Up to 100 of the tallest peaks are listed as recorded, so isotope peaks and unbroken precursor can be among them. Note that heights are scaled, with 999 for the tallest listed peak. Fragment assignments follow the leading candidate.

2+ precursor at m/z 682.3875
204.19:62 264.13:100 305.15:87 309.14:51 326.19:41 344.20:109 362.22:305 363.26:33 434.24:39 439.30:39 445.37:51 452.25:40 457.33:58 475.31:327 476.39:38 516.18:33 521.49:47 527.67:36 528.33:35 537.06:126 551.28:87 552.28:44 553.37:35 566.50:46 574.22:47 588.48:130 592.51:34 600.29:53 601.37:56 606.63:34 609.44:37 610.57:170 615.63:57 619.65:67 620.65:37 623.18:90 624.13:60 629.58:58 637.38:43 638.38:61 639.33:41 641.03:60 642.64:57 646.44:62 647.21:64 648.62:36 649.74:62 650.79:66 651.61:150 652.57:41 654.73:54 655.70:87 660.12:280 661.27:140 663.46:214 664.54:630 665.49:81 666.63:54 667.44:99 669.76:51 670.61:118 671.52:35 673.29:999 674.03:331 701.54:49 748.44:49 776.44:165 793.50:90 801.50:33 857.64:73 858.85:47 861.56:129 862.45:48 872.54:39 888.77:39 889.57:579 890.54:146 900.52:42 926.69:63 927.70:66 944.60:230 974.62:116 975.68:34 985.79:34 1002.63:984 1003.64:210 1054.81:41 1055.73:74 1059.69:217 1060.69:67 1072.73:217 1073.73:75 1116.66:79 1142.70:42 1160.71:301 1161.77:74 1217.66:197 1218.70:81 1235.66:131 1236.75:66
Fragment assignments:
* 204.19 = y2
* 264.13 = a2
* 305.15 = y3
* 344.20 = y4-H2O
* 362.22 = y4
* 363.26 = y4 isotope
* 457.33 = y5-H2O
* 475.31 = y5
* 476.39 = y5 isotope
* 537.06 = y10²⁺
* 588.48 = y6
* 610.57 = y11²⁺
* 646.44 = b5-NH3
* 663.46 = b5
* 673.29 = precursor-H2O²⁺
* 701.54 = y7
* 748.44 = a6
* 776.44 = b6
* 857.64 = y8
* 861.56 = a7
* 872.54 = b7-NH3
* 889.57 = b7
* 890.54 = b7 isotope
* 926.69 = y9-H2O
* 927.70 = y9-NH3
* 944.60 = y9
* 974.62 = a8
* 1002.63 = b8
* 1003.64 = b8 isotope
* 1055.73 = y10-NH3
* 1059.69 = b9
* 1060.69 = b9 isotope
* 1072.73 = y10
* 1073.73 = y10 isotope
* 1142.70 = b10-H2O
* 1160.71 = b10
* 1161.77 = b10 isotope
* 1217.66 = b11
* 1218.70 = b11 isotope
Possible sequences:
1) (cam)-SFQSRLLLGTGK | leaning, 75%
Precursor neutral mass: 1362.760 Da

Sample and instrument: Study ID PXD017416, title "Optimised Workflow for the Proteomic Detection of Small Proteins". Biological source: Bacillus subtilis subsp. subtilis str. 168. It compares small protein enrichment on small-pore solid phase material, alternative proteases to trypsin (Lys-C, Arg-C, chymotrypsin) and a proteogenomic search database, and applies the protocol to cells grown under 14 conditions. The sample: strain: 168 trp+; material: cells (intracellular proteins); extract: Lys-C digest; method: LTQ Orbitrap Elite, CID. The digesting enzyme was trypsin. The technique used to fragment the peptides was CID. Fragments were measured at unit resolution, so match them within 0.5 m/z.